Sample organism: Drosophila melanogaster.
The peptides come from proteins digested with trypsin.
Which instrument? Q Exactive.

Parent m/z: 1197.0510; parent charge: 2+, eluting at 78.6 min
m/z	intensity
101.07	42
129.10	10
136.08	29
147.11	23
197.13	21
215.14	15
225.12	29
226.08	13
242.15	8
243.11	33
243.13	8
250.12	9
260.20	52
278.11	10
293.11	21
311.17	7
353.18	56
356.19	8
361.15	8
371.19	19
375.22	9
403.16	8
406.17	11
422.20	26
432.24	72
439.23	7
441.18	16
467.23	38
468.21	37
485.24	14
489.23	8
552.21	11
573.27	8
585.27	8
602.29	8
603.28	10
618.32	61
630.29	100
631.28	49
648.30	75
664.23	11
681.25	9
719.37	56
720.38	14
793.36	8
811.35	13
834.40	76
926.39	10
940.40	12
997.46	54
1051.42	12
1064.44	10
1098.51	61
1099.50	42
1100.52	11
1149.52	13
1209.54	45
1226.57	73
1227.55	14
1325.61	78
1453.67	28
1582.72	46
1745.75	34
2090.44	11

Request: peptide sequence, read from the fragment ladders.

For the precursor at m/z 1197.0510 in charge state 2+, the neutral mass is 2392.087 Da.

Starting from water plus a proton (19.018), the y series reads from the C-terminus:
y1 147.11: +128.09 = K
y2 260.20: +113.09 = L/I
y3 375.22: +115.02 = D
y4 432.24: +57.02 = G
y5 618.32: +186.08 = W
y6 719.37: +101.05 = T
y7 834.40: +115.03 = D
y8 997.46: +163.06 = Y
y9 1098.51: +101.05 = T
y10 1226.57: +128.06 = Q
y ion 1582.72: +356.15 = a gap that this step does not resolve
How far from the last y ion to MH+? 810.37 = a gap that this step does not resolve

b-ion series, N-terminus onward, starting at 1.007 (a proton):
b2 243.13: +242.12 = perhaps E + L/I, or K + N (order unknown)
b3 371.19: +128.06 = Q
b4 485.24: +114.05 = N
b5 648.30: +163.06 = Y
b6 811.35: +163.05 = Y
b7 940.40: +129.05 = E

The complement of y 1226.57 lies 227.13 from b 940.40: perhaps A + R, or L/I + N, or Q + V (order unknown)

Partial sequence: [242.12 Da]QNYYE[227.13 Da]QTYDTWGDLK. L is written for L/I.

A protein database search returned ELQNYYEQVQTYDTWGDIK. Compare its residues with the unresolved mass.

EL weighs 242.127, for the gap of 242.12.
QV weighs 227.127, for the gap of 227.13.
The peptide's calculated mass is 2392.086 Da.

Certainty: confident
Ion assignments:
* 101.07 = Q immonium
* 129.10 = y_1-H2O+
* 136.08 = Y immonium
* 147.11 = y_1+
* 215.14 = a_2+
* 225.12 = b_2-H2O+
* 242.15 = int. LQ
* 243.11 = int. QN
* 243.13 = b_2+
* 250.12 = int. NY-CO
* 260.20 = y_2+
* 278.11 = int. NY
* 293.11 = int. YE
* 353.18 = b_3-H2O+
* 356.19 = int. LQN
* 371.19 = b_3+
* 375.22 = y_3+
* 406.17 = int. QNY
* 432.24 = y_4+
* 441.18 = int. NYY
* 467.23 = b_4-H2O+
* 468.21 = b_4-NH3+
* 485.24 = b_4+
* 618.32 = y_5+
* 630.29 = b_5-H2O+
* 631.28 = b_5-NH3+
* 648.30 = b_5+
* 719.37 = y_6+
* 793.36 = b_6-H2O+
* 811.35 = b_6+
* 834.40 = y_7+
* 940.40 = b_7+
* 997.46 = y_8+
* 1051.42 = b_8-NH3+
* 1098.51 = y_9+
* 1149.52 = b_9-H2O+
* 1209.54 = y_10-NH3+
* 1226.57 = y_10+
* 1325.61 = y_11+
* 1453.67 = y_12+
* 1582.72 = y_13+